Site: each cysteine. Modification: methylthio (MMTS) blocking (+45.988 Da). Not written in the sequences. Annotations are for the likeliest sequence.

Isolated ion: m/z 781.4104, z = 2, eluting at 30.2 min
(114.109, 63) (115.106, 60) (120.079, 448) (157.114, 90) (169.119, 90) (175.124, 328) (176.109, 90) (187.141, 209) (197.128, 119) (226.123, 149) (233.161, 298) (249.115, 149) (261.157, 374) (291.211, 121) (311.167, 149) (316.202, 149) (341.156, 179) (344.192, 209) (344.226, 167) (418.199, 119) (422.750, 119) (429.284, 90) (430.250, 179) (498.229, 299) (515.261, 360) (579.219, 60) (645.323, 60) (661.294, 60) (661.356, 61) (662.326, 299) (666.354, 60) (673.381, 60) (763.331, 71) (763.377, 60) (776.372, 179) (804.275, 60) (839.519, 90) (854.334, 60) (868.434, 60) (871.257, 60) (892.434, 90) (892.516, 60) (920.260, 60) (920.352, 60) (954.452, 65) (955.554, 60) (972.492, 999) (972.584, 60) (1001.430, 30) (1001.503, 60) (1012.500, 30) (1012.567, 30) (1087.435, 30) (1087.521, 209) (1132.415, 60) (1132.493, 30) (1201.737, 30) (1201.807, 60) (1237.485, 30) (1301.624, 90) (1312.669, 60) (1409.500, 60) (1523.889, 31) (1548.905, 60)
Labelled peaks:
  120.079 F immonium
  175.124 y1+
  197.128 int PV
  226.123 int PQ
  233.161 a2+
  261.157 b2+
  311.167 int PVN
  344.192 b3-H2O+
  418.199 y3+
  498.229 y4-NH3+
  515.261 y4+
  662.326 y5+
  776.372 y6+
  972.492 y8+
  1087.521 y9+
  1301.624 y11+
Call: IFTLDPVNFPQDR (confidence 0.99)
Mods: none; Chemical formula: C72H108N18O21; Monoisotopic mass: 1560.7936 Da; Error: +8.1 ppm; Backbone bonds with an ion: 8 of 12; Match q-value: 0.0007; Taxon: Corchorus olitorius; Neutral mass: 1560.806 Da; Order not fixed by the main ion series: I1-F2, T3-L4, P6-V7, Q11-D12

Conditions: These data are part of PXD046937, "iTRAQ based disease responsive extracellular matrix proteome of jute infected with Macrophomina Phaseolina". Sampled organism(s): Corchorus olitorius. The study asks how the extracellular matrix (cell wall) proteome of jute seedlings changes over time after infection with the stem rot fungus Macrophomina phaseolina. An uninfected control and samples taken at 24, 48 and 96 hours post infection were labelled with iTRAQ 4-plex, pooled, split by SCX into eight fractions and analysed by LC-MS/MS, with four biological replicates described. Experimental condition: run type: fraction series; material: seedling extracellular matrix; extract: CaCl2-extracted cell wall proteins; itraq mix: uninfected control (114), Macrophomina phaseolina infected 24 h (115), 48 h (116), 96 h (117); fraction: SCX fraction 8. Proteolysis was carried out with trypsin. Instrument | TripleTOF 6600.